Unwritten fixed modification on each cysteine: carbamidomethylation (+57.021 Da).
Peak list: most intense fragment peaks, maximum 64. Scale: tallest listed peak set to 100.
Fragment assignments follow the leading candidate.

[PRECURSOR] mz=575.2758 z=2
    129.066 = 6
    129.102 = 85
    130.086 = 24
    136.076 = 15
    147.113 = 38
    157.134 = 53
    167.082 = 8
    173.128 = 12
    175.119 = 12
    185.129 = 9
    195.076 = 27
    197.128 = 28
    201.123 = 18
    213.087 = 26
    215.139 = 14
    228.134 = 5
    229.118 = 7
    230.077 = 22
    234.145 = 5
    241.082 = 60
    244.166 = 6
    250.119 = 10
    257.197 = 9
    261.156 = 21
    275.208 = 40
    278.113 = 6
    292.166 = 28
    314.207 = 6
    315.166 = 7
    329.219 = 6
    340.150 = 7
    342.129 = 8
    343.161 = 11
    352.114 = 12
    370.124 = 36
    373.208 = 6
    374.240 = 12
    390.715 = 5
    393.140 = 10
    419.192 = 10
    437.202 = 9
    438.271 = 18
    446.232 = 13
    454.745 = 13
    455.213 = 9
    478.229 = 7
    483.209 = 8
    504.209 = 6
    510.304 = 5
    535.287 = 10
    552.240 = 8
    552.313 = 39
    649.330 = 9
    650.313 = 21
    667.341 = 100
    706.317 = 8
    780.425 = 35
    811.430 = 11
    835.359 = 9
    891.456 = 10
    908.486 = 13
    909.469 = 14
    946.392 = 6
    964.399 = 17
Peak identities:
147.113: y1 +K
275.208: y2 +K
438.271: y3 +Y
552.313: y4 +N
667.341: y5 +D
780.425: y6 +I
390.715: y6^2+
909.469: y7 +E
241.082: b2 +[-17.0265]-QE
370.124: b3 +E
483.209: b4 +I
129.102: y1-18
130.086: y1-17
257.197: y2-18
535.287: y4-17
649.330: y5-18
650.313: y5-17
891.456: y7-18
446.232: y7-18^2+
352.114: b3-18
213.087: a2
342.129: a3
455.213: a4
201.123: int. ID-28
229.118: int. ID
230.077: int. DN
250.119: int. NY-28
278.113: int. NY
292.166: int. YK
343.161: int. IDN
393.140: int. DNY
136.076: imm Y
Ranking:
#1 [-17.0265]-QEEIDNYKK 0.99
PTMs: cyclisation to pyroglutamate on the N-terminus; Intensity explained: 67%; Bond coverage: 7 of 8; Measured neutral mass: 1148.537 Da

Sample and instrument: The sample is from Homo sapiens. Sample details: clinical group: histologically normal; time: fetal; material: brain; extract: basic reversed-phase peptide fractionation; method: basic reversed-phase fractionation, LTQ Orbitrap Elite; fraction: 15. enzyme=trypsin. Fragmentation was done with HCD.